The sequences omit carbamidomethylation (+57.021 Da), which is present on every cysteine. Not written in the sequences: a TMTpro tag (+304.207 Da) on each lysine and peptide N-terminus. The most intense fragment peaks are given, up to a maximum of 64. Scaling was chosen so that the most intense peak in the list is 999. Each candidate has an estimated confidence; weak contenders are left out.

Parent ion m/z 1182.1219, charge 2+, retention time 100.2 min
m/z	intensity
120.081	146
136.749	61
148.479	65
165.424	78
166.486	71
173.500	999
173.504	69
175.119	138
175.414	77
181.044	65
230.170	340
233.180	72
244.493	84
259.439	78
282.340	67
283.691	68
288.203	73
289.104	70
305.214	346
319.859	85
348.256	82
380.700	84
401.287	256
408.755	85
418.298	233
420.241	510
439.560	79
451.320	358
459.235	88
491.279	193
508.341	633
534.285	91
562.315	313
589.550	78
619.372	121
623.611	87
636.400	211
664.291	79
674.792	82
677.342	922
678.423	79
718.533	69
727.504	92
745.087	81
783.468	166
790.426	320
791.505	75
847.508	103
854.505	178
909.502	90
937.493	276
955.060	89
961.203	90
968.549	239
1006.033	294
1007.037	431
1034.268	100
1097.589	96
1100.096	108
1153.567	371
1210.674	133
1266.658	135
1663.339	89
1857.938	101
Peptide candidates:
1. DAADLFTDLENAFQGK [very strong]
Modifications: only the fixed ones
Chemical formula: C93[13C]14H165N21[15N]4O34
Calculated mass: 2362.2302 Da
Bond coverage: 14 of 15
From protein: Tubulin gamma complex component 3 (Tubgcp3, A0A8I6GLP6)
Observed mass: 2362.229 Da
Order not fixed by the main ion series: T7-D8
Fragment annotation:
120.081	146	immonium F
136.749	61	?
148.479	65	?
165.424	78	?
166.486	71	?
173.500	999	?
173.504	69	?
175.119	138	?
175.414	77	?
181.044	65	?
230.170	340	?
233.180	72	?
244.493	84	?
259.439	78	?
282.340	67	?
283.691	68	?
288.203	73	?
289.104	70	?
305.214	346	intact tag
319.859	85	?
348.256	82	?
380.700	84	?
401.287	256	?
408.755	85	?
418.298	233	?
420.241	510	b1
439.560	79	?
451.320	358	y1
459.235	88	?
491.279	193	b2
508.341	633	y2
534.285	91	?
562.315	313	b3
589.550	78	?
619.372	121	y3-NH3
623.611	87	?
636.400	211	y3
664.291	79	?
674.792	82	?
677.342	922	b4
678.423	79	?
718.533	69	?
727.504	92	?
745.087	81	?
783.468	166	y4
790.426	320	b5
791.505	75	?
847.508	103	?
854.505	178	y5
909.502	90	a6
937.493	276	b6
955.060	89	?
961.203	90	?
968.549	239	y6
1006.033	294	?
1007.037	431	?
1034.268	100	?
1097.589	96	y7
1100.096	108	?
1153.567	371	b8
1210.674	133	y8
1266.658	135	b9
1663.339	89	?
1857.938	101	?

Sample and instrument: The sample comes from Rattus norvegicus. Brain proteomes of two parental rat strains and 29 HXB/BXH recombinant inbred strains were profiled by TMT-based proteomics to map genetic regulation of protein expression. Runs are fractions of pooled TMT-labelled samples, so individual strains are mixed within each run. Recorded for this sample: material: whole brain. Digestion protease: trypsin. Fragmentation was carried out by HCD, with Orbitrap Fusion as the instrument.